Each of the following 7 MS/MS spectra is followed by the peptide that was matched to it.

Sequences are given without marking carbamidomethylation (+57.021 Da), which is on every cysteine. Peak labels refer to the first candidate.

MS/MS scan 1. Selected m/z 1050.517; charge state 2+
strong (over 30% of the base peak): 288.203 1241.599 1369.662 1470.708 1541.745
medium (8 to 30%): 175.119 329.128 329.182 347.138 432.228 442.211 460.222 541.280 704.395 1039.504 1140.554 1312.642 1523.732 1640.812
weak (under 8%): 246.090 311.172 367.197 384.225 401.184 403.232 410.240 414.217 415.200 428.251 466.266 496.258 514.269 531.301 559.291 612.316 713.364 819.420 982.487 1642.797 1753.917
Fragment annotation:
ion	m/z
y1+	175.119
y2+	288.203
y3+	403.232
y6+	704.395
y7+	819.420
y8+	982.487
y9+	1039.504
y10+	1140.554
y11+	1241.599
y12+	1312.642
y13+	1369.662
y14+	1470.708
y15+	1541.745
y16+	1640.812
b3+	246.090
b4+	347.138
b5+	460.222
b6+	559.291
y15-H2O+	1523.732
b4-H2O+	329.128
b5-H2O+	442.211
b6-H2O+	541.280
b7-H2O+	612.316
b8-H2O+	713.364
a5+	432.228
GGTL internal	329.182
Proposed peptide: MGGTLVATGATTGYDSTIDLR
Confidence: almost certain, 99%
Alternatives: n/a
Monoisotopic mass: 2099.0205 Da

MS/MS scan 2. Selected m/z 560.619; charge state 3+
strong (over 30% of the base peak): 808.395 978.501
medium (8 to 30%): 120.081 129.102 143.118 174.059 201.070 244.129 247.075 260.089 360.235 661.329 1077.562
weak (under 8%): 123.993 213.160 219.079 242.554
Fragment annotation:
ion	m/z
y3+	360.235
y6+	661.329
y7+	808.395
y9+	978.501
y10+	1077.562
b2+	247.075
y1-H2O+	129.102
a2+	219.079
VL internal	213.160
SGV internal	244.129
DSG internal	260.089
imm F	120.081
Proposed peptide: MDSGVLVGIFADDGRK
Confidence: highly likely, 90%
Alternatives: n/a
Monoisotopic mass: 1678.8349 Da

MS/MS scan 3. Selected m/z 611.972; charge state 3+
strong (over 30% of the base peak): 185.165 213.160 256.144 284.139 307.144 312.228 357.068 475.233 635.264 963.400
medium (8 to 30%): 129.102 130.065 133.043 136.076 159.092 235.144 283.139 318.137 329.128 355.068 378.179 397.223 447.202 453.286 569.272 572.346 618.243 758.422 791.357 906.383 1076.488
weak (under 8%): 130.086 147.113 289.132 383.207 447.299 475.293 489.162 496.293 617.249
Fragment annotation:
ion	m/z
y1+	147.113
y2+	307.144
y3+	378.179
y4+	475.233
y5+	635.264
y5++	318.137
y7+	791.357
y8+	906.383
y9+	963.400
y10+	1076.488
b2+	213.160
b3+	312.228
b4+	475.293
b5+	572.346
b6+	758.422
y1-H2O+	129.102
y1-NH3+	130.086
y2-H2O+	289.132
y5-NH3+	618.243
a2+	185.165
a4+	447.299
PW-CO internal	256.144
PW internal	284.139
CPA internal	329.128
PWI internal	397.223
YPW internal	447.202
CPAC internal	489.162
PWIGD internal	569.272
imm C(cam)	133.043
imm Y	136.076
imm W	159.092
Proposed peptide: VLVYPWIGDGVCPACK
Confidence: almost certain, 99%
Alternatives: n/a
Monoisotopic mass: 1832.8953 Da

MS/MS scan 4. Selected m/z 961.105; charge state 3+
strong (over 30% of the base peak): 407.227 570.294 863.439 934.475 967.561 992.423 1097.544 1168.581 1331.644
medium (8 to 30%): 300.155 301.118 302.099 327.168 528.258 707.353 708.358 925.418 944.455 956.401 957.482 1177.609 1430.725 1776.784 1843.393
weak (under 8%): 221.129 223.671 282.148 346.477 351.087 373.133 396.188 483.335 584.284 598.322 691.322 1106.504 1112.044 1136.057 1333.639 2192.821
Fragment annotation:
ion	m/z
y3+	407.227
y4+	570.294
y5+	707.353
y7+	863.439
y8+	934.475
y9+	1097.544
y10+	1168.581
y11+	1331.644
y12+	1430.725
y15+	1776.784
b8+	691.322
b11+	992.423
b4-H2O+	327.168
GEI-H2O internal	282.148
GEI internal	300.155
DGE internal	302.099
ADGE internal	373.133
Proposed peptide: IGSSSSTADGEIADCVYAYAGVHYPYK
Confidence: highly likely, 90%
Alternatives: n/a
Monoisotopic mass: 2880.2912 Da

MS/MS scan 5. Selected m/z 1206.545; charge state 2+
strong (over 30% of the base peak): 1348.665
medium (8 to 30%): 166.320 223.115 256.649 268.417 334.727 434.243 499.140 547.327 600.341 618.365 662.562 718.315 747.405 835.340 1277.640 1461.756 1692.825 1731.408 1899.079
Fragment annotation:
ion	m/z
y4+	434.243
y5+	547.327
y6+	618.365
y7+	747.405
y12+	1277.640
y13+	1348.665
y14+	1461.756
y16+	1692.825
Proposed peptide: CTGCQLCAIACEGIAEAIGMVK
Confidence: highly likely, 90%
Alternatives: n/a
Monoisotopic mass: 2411.0776 Da

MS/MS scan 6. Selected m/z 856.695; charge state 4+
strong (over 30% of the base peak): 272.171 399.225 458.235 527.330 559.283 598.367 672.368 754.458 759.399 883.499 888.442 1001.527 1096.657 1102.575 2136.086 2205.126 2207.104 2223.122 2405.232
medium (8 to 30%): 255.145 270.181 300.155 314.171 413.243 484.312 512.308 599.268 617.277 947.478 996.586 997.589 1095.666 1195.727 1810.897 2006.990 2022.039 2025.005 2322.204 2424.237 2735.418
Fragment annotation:
ion	m/z
y2+	272.171
y4+	458.235
y5+	559.283
y6+	672.368
y7+	759.399
y8+	888.442
y9+	1001.527
y10+	1102.575
b3+	270.181
b4+	399.225
b5+	512.308
b19+	2022.039
b20+	2136.086
b21+	2223.122
b22+	2322.204
y2-NH3+	255.145
b21-H2O+	2205.126
b23-H2O+	2405.232
a5+	484.312
VAE internal	300.155
AEL internal	314.171
Proposed peptide: VVAELPGVNKDDLRLSADENSVTIESLTGEPR
Confidence: highly likely, 90%
Alternatives: n/a
Monoisotopic mass: 3422.7529 Da

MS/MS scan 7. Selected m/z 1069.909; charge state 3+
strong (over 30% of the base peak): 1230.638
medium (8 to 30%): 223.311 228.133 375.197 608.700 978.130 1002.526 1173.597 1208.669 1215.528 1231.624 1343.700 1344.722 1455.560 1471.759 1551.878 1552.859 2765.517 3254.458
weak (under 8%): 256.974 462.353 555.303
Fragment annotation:
ion	m/z
y3+	375.197
y11+	1173.597
y12+	1230.638
y13+	1343.700
y15+	1471.759
b11++	555.303
b12+	1208.669
b15+	1551.878
LN internal	228.133
Proposed peptide: AAEILNAGNRVVMLVGQGALGATDEVIAVAER
Confidence: highly likely, 90%
Alternatives: n/a
Monoisotopic mass: 3206.7081 Da

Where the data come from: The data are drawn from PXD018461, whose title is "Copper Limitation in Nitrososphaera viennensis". The sample was taken from Nitrososphaera viennensis EN76. Proteolytic enzyme: trypsin. MS instrument: Q Exactive Plus. The software merged each recognised isotope cluster into one peak at charge 1.